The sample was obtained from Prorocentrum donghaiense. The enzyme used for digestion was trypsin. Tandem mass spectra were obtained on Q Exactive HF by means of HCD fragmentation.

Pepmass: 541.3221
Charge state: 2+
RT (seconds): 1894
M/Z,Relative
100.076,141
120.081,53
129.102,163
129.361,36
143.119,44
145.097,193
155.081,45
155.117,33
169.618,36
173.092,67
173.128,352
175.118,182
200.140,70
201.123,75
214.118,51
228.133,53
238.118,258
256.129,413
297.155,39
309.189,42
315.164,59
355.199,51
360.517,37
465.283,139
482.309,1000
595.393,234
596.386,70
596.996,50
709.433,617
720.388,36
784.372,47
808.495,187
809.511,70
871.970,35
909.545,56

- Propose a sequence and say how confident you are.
  ATTVNLPPIR (0.99)

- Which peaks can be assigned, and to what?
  {"482.309": "y4+", "709.433": "y6+", "256.129": "b3-H2O+", "173.128": "internal TV-CO", "595.393": "y5+", "145.097": "a2+", "808.495": "y7+", "175.118": "y1+", "465.283": "y4-NH3+", "201.123": "internal TV", "200.140": "internal NL-CO", "173.092": "b2+", "315.164": "internal TVN", "909.545": "y8+", "228.133": "internal NL", "214.118": "internal VN", "355.199": "b4-H2O+", "155.081": "b2-H2O+", "297.155": "internal TVN-H2O"}

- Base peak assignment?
  That peak, m/z 482.309, is y4+: the last 4 residues (PPIR), charge 1+.

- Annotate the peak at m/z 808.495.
  m/z 808.495 is y7+: the last 7 residues (VNLPPIR), charge 1+.

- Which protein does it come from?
  Uncharacterized protein (PCOR1329_LOCUS9547, A0ABN9Q7R7, Prorocentrum cordatum), residues 436 to 445.

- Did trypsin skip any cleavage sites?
  It has none.